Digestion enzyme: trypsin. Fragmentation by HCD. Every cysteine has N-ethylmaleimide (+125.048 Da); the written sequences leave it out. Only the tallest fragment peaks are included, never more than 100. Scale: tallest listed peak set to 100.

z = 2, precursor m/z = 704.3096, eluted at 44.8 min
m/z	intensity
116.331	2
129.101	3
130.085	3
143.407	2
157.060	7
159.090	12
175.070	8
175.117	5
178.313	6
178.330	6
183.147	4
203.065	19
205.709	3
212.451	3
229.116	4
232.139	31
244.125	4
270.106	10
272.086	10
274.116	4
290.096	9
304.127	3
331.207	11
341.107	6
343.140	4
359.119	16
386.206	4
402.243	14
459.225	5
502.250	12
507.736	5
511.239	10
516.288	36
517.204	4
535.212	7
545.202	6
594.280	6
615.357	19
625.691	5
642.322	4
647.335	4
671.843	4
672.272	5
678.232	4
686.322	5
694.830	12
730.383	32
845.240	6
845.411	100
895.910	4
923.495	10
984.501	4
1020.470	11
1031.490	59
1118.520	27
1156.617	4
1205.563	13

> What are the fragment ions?
175.117 → y1
232.139 → y2
331.207 → y3
402.243 → y4
516.288 → y5
615.357 → y6
730.383 → y7
845.411 → y8
1031.490 → y9
1118.520 → y10
1205.563 → y11
203.065 → b2
290.096 → b3
678.232 → b6
507.736 → y9-NH3²⁺
594.280 → y11-H2O²⁺
272.086 → b3-H2O
359.119 → b4-H2O
545.202 → b5-H2O
175.070 → a2
274.116 → int(SW)
159.090 → W immonium

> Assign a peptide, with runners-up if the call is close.
1. SDSSWDDVNAVGR (99%)

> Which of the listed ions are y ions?
y1, y2, y3, y4, y5, y6, y7, y8, y9, y10 and y11.

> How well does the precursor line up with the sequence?
The calculated m/z equals 704.3104; accordingly, the error equals -1.1 ppm.